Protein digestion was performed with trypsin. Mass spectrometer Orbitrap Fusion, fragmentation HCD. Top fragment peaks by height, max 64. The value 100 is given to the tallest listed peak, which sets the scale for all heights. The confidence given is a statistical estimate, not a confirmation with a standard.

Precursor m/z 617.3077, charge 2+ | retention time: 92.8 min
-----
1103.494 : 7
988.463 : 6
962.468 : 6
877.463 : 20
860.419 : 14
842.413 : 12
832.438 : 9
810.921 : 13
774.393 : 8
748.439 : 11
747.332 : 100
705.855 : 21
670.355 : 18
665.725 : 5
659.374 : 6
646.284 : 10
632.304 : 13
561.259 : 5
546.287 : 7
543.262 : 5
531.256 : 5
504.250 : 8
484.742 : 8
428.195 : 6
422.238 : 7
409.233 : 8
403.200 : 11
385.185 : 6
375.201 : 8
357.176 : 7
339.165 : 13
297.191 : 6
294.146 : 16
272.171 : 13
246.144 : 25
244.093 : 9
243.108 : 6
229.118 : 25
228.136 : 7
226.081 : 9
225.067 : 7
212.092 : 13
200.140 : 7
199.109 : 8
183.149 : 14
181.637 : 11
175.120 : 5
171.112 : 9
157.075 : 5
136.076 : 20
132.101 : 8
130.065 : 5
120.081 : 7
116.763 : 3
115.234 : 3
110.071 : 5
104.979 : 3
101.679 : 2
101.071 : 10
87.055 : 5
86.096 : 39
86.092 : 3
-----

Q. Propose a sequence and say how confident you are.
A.
1) TPGFTGADLQNL (confidence 0.99)

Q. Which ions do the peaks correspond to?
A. 86.096: immonium L/I | 87.055: immonium N | 101.071: immonium Q | 120.081: immonium F | 132.101: y1 | 171.112: a2 | 199.109: b2 | 228.136: a3 | 229.118: y2-NH3 | 243.108: internal QN | 244.093: internal GAD | 246.144: y2 | 357.176: y3-NH3 | 375.201: a4 | 385.185: b4-H2O | 403.200: b4 | 504.250: b5 | 531.256: internal PGFTGA | 543.262: b6-H2O | 561.259: b6 | 632.304: b7 | 747.332: b8 | 842.413: b9-H2O | 860.419: b9 | 988.463: b10

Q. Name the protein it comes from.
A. ATP-dependent zinc metalloprotease FTSH 5, chloroplastic (FTSH5, Q9FH02), residues 451 to 462 (not unique: other genes encoding it, 5).

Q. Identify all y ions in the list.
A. y1 and y2.

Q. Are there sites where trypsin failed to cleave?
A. None were missed.